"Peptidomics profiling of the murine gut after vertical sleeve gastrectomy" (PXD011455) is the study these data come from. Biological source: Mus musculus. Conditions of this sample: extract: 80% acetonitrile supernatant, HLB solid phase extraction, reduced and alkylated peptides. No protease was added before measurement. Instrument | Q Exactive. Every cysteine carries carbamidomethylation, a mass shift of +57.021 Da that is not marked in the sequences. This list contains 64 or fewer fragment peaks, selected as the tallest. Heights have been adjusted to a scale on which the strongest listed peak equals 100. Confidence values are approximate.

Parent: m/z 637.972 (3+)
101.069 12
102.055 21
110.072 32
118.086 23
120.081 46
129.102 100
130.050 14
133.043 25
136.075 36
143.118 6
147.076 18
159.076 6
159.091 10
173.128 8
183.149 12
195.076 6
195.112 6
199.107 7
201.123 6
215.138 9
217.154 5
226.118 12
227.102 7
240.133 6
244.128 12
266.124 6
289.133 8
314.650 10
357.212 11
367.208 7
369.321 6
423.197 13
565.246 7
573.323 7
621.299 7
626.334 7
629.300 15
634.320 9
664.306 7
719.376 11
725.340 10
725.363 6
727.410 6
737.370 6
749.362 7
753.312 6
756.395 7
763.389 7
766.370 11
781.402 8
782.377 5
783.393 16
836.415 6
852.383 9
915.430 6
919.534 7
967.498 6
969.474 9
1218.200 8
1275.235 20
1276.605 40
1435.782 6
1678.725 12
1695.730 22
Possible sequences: {"NPSKENLCSTFCKEVV": 0.90}
Formula: C80H130N22O28S2
Calculated mass: 1910.8866 Da
Explained intensity: 29%
Source protein: Alpha-S2-casein (CSN1S2, P02663)
Position in protein: 44-59
Protein's organism: Bos taurus
Observed mass: 1910.894 Da
Assignments: Imm-F 120.08, Imm-C(cam) 133.04, y(1) 118.09, b(14) 1695.73, Imm-E 102.06, b(7) 783.39, b(14)-NH3 1678.73, internal-KEV 357.21, b(7)-NH3 766.37, y(8) 969.47, y(5) 634.32, y(6) 781.40, y(6)-H2O 763.39, y(9)^2 565.25, b(2)-NH3 195.08, y(2) 217.15